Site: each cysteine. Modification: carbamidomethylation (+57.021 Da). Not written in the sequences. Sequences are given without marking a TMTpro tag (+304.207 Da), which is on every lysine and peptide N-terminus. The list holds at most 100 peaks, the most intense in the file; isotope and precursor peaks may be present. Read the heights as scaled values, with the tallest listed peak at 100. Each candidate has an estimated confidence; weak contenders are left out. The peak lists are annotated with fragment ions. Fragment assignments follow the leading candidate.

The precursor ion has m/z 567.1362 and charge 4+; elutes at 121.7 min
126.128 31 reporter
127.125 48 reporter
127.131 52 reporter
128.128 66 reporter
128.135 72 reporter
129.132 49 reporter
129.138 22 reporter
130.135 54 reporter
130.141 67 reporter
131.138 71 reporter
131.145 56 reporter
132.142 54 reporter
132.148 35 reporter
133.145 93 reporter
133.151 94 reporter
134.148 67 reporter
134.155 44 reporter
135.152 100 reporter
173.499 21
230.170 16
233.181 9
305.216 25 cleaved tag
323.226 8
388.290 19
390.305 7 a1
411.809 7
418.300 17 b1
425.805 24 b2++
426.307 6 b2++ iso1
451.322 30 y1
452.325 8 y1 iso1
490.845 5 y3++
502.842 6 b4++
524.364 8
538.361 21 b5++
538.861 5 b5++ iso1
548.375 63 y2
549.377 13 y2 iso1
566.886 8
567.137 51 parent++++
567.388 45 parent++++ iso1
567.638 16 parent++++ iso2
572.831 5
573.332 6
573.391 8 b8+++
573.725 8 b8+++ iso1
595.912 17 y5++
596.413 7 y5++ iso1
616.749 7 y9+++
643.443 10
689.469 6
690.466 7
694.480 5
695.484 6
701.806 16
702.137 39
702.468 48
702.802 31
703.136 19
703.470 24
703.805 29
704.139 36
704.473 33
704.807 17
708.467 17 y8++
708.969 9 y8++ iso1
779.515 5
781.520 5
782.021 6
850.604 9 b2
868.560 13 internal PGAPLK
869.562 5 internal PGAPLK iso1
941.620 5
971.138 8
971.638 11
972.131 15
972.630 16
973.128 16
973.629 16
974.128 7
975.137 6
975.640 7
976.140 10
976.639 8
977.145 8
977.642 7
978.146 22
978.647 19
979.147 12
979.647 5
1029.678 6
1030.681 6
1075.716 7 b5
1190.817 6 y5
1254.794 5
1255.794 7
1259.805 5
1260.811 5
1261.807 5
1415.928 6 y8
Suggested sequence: LKPGAPLKPK (confident)
Modifications: only the fixed ones | Theoretical neutral mass: 2264.5090 Da | Intensity explained: 69% | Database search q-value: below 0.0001 | Protein match: Filamin-B (Flnb, Q80X90) | Protein positions: 242-251 | Protein's organism: Mus musculus | Order taken from the database: P3-G4, P6-L7

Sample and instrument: The sample under study is from Mus musculus. Protein digestion was performed with trypsin. Instrument = Orbitrap Fusion; fragmentation = HCD.